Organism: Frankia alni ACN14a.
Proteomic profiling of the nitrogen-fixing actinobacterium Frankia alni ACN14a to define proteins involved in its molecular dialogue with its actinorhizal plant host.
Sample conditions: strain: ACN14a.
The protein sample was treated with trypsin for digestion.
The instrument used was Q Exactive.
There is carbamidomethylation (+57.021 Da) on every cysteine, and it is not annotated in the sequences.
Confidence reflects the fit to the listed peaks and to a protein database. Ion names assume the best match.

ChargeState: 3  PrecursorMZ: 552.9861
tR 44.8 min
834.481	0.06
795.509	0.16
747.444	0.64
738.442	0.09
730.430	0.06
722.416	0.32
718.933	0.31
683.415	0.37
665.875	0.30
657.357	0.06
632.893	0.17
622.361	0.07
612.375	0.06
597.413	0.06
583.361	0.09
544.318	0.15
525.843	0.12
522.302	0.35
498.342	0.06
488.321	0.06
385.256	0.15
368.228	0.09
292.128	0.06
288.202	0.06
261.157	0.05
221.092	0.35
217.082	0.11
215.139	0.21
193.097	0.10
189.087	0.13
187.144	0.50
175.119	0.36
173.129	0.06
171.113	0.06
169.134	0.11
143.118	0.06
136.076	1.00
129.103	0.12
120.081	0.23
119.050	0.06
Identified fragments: 136.076 is immonium Y; 747.444 is y14++; 683.415 is y12++; 175.119 is y1; 221.092 is b2; 718.933 is y13++; 632.893 is y11++; 795.509 is y7; 385.256 is y3; 525.843 is y9++; 193.097 is a2; 738.442 is y14-H2O++; 583.361 is y10++; 368.228 is y3-NH3; 498.342 is y4; 288.202 is y2; 597.413 is y5; 292.128 is b3
Best candidate: YGATVDRVPTVIPLR, probability 99%
Mods: none | Chemical formula: C75H125N21O21 | Monoisotopic mass: 1655.9359 Da | Error: +0.3 ppm | Share of listed intensity explained: 57% | Cleavages seen: 12 of 14 | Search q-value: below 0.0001 | From protein: Elongation factor G (FRAAL2131, Q0RNV6) | Residues: 507-521 | Taxon: Frankia alni | Measured neutral mass: 1655.936 Da